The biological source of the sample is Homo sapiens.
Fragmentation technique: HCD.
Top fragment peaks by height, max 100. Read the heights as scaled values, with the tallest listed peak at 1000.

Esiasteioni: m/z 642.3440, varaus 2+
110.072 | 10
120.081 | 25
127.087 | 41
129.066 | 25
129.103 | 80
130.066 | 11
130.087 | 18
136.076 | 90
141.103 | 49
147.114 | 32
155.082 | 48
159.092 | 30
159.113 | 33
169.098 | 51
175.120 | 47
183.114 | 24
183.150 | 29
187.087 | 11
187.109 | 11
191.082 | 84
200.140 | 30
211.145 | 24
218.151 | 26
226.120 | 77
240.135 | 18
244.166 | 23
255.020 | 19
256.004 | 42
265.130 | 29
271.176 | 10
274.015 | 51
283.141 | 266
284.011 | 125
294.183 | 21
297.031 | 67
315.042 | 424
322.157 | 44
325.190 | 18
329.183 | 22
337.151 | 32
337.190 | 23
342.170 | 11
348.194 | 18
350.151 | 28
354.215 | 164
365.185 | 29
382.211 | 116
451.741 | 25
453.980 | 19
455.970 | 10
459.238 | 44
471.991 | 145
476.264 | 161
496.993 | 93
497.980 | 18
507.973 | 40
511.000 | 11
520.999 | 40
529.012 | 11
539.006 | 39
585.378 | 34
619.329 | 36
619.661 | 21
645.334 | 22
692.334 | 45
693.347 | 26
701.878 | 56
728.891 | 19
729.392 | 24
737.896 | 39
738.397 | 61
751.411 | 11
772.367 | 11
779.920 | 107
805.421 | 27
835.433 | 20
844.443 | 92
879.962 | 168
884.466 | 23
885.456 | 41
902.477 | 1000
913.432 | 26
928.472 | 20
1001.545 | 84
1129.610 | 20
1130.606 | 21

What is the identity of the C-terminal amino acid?
Arginine (R)

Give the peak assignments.
175.120 is y1 +R; 476.264 is y4 +PGF; 692.334 is y6 +SE; 805.421 is y7 +L; 902.477 is y8 +P; 451.741 is y8(2+); 1001.545 is y9 +V; 1129.610 is y10 +Q; 155.082 is b2 +GP; 283.141 is b3 +Q; 382.211 is b4 +V; 459.238 is y4-NH3; 884.466 is y8-H2O; 885.456 is y8-NH3; 265.130 is b3-H2O; 365.185 is b4-NH3; 127.087 is a2; 354.215 is a4; 325.190 is int PQV; 120.081 is immonium F; 1130.606 is y10 isotope

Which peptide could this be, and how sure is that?
GPQVPLSEPGFR
Estimated probability: 0.99

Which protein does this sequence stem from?
Epidermal growth factor receptor kinase substrate 8-like protein 2 (EPS8L2, Q9H6S3), residues 225 to 236.